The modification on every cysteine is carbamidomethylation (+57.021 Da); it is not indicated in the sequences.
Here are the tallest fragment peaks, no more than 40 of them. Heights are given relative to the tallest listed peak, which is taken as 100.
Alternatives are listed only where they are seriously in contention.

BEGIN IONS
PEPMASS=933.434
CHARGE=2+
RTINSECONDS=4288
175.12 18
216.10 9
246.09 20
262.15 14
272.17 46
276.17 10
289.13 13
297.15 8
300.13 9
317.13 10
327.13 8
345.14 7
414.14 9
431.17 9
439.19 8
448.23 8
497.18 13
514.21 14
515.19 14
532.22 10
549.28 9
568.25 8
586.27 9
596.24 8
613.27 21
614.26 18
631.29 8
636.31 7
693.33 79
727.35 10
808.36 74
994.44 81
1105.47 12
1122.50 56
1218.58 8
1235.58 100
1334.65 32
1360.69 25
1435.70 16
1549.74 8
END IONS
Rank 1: MGGANTVLQWN[Deamidated]GSTWSR 99%
Mods: deamidation on N11; Theoretical neutral mass: 1864.8526 Da; Share of listed intensity explained: 81%; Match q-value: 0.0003; Protein: Lipoprotein (MXAN_6658, Q1CXU8); Protein positions: 596-612; Observed mass: 1864.853 Da
Peak assignments:
175.12  y1
216.10  int NT
246.09  b3
262.15  y2
289.13  a4
300.13  int GGAN
317.13  b4
414.14  b5-17
431.17  b5
448.23  y3
514.21  b6-18
515.19  b6-17
532.22  b6
549.28  y4
613.27  b7-18
614.26  b7-17
631.29  b7
636.31  y5
693.33  y6
727.35  b8-17
808.36  y7
994.44  y8
1105.47  y9-17
1122.50  y9
1235.58  y10
1334.65  y11
1435.70  y12
1549.74  y13

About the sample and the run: The biological source of the sample is Myxococcus xanthus DK 1622. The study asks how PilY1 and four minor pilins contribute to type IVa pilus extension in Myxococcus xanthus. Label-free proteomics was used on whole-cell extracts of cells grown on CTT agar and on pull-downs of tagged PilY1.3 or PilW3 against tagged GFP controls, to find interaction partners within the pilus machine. The proteins had been digested by trypsin. Spectra from Q Exactive.